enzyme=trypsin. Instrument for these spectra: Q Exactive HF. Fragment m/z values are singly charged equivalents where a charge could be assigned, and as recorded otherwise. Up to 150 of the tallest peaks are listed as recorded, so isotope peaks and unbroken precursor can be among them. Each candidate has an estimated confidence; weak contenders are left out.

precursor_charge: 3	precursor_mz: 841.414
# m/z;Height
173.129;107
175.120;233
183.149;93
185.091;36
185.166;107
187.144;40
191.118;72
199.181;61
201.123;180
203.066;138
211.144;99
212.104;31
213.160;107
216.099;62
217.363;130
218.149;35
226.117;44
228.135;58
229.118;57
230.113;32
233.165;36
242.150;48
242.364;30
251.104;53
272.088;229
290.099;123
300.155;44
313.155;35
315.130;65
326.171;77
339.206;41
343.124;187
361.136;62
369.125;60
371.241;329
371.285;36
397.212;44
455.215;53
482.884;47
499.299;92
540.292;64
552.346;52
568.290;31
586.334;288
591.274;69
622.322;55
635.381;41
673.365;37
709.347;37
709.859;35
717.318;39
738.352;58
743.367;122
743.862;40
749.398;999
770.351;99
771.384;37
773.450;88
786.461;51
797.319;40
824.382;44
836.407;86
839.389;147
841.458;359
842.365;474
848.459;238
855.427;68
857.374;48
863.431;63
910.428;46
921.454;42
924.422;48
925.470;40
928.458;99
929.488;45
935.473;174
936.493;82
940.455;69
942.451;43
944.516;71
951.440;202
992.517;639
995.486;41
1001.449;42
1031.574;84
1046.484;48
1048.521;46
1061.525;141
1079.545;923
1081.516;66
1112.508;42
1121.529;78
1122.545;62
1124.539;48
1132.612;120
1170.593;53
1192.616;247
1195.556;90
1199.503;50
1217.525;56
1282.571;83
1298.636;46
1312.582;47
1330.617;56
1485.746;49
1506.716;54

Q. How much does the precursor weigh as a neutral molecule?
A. A neutral mass of 2521.220 Da follows from (m/z − 1.00728) × 3.

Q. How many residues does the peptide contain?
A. Length: 24 residues.

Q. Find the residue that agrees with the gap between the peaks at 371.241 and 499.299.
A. The residue matching the gap of 128.058 is glutamine (Q), residue mass 128.059.

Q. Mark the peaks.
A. y6 at 749.398 | y10 at 1079.545 | y9 at 992.517 | y3 at 371.241 | y5 at 586.334 | y11 at 1192.616 | y7 at 848.459 | y1 at 175.120 | b3-H2O at 272.088 | b4-H2O at 343.124 | LS internal at 201.123 | y10-H2O at 1061.525 | b2 at 203.066 | b3 at 290.099 | LS-CO internal at 173.129 | PL internal at 211.144 | PL-CO internal at 183.149 | y4 at 499.299 | PLD internal at 326.171 | b4 at 361.136 | SQ internal at 216.099 | LD internal at 229.118 | b12 at 1217.525 | b13 at 1330.617 | PLDE internal at 455.215 | YS internal at 251.104 | b12-H2O at 1199.503 | b13-H2O at 1312.582 | b9-H2O at 910.428 | QP internal at 226.117 | APLD internal at 397.212 | b8-H2O at 797.319

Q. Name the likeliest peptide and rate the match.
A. SDSAPLDELSDSLLSGSVYSQPVR
Assignment confidence: 99%

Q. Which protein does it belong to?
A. Uncharacterized protein isoform X1 (LOC100330805, A0AC58JX08), residues 275 to 298.